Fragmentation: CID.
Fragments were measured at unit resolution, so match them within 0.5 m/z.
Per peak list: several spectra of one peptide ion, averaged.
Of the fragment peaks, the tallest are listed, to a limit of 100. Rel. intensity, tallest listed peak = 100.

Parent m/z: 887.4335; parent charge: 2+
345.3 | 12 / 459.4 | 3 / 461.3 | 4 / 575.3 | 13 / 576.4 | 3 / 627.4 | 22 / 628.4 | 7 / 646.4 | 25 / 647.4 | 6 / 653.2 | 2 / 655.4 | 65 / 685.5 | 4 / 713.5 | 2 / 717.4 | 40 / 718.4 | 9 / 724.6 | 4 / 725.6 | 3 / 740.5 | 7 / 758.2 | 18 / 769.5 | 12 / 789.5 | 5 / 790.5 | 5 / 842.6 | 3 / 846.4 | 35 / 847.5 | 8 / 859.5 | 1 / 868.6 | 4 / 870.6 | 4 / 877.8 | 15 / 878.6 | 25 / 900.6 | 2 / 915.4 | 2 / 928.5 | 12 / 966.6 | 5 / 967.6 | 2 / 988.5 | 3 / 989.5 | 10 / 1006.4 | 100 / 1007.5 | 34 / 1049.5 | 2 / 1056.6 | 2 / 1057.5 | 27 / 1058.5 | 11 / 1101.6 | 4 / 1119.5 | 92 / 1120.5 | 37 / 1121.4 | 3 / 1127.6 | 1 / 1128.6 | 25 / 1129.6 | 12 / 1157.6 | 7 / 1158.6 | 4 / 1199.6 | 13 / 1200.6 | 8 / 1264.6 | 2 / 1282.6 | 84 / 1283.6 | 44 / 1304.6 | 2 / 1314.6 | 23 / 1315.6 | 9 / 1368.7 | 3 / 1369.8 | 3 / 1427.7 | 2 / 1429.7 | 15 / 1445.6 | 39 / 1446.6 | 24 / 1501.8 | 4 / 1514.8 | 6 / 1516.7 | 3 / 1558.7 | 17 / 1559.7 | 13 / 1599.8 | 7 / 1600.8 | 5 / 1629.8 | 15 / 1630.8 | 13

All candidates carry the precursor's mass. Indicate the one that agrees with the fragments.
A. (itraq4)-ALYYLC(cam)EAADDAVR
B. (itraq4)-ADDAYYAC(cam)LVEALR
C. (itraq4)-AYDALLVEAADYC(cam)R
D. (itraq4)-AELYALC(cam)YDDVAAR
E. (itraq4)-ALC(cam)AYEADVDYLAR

A fits best. Matched b and y ions per candidate: 18 for A, 2 for B, 2 for C, 6 for D and 4 for E.

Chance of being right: 0.99
Peaks accounted for: 345.3 (y3), 575.3 (y5), 576.4 (y5 M+1), 627.4 (a4), 646.4 (y6), 647.4 (y6 M+1), 655.4 (b4), 717.4 (y7), 718.4 (y7 M+1), 740.5 (a5), 846.4 (y8), 847.5 (y8 M+1), 878.6 (precursor-H2O++), 928.5 (b6), 988.5 (y9-H2O), 989.5 (y9-NH3), 1006.4 (y9), 1007.5 (y9 M+1), 1057.5 (b7), 1058.5 (b7 M+1), 1101.6 (y10-H2O), 1119.5 (y10), 1120.5 (y10 M+1), 1128.6 (b8), 1129.6 (b8 M+1), 1199.6 (b9), 1200.6 (b9 M+1), 1264.6 (y11-H2O), 1282.6 (y11), 1283.6 (y11 M+1), 1314.6 (b10), 1315.6 (b10 M+1), 1427.7 (y12-H2O), 1429.7 (b11), 1445.6 (y12), 1446.6 (y12 M+1), 1558.7 (y13), 1559.7 (y13 M+1), 1599.8 (b13), 1600.8 (b13 M+1)